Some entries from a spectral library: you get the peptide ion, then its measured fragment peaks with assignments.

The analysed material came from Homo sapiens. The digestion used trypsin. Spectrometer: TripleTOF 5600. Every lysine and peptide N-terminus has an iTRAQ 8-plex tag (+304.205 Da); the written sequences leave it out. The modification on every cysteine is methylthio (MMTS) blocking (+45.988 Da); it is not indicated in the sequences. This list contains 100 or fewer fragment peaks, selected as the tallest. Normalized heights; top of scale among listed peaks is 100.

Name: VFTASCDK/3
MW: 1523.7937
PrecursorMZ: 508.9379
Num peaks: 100
102.056 5
104.053 3
110.072 4
129.105 3
130.065 3
136.077 13
139.089 6
141.097 12
143.102 13
145.106 14
147.111 13
149.117 3
155.081 3
157.097 3
158.086 4
159.078 5
159.107 3
160.092 3
161.038 3
161.111 4
162.095 3
163.115 2
170.101 2
175.119 4
186.093 2
187.072 3
187.135 2
198.094 2
200.170 3
201.183 35
203.184 13
205.190 6
209.043 4
213.106 3
215.127 7
219.194 22
221.194 9
223.199 6
227.100 2
228.111 2
231.114 5
233.128 2
243.138 5
245.082 3
249.136 2
288.148 2
304.227 6
305.212 30 intact tag
319.232 2
362.235 5
376.246 3
376.288 7 a1
388.275 3
390.268 5
403.286 3
404.280 47 b1
418.295 18
420.239 2
424.288 2
434.256 4
451.316 100 y1
452.281 7
461.309 2
475.315 3
481.305 5
491.291 11
503.354 6
517.360 10
522.349 2
523.357 3 a2
531.390 2
533.299 2
550.385 9
551.351 7 b2
564.405 4
565.361 4
566.346 9 y2
581.316 6
581.375 2
607.405 3
614.386 5
634.387 16 b3-H2O
637.378 13
638.364 2
646.406 22
651.427 2
652.398 5 b3
678.416 3
694.407 5
706.416 2
735.395 4
736.422 2
749.452 2
759.507 4
766.404 8
802.379 3 y4
841.433 2
878.464 8
977.547 3
1017.509 9
Probability correct: 0.99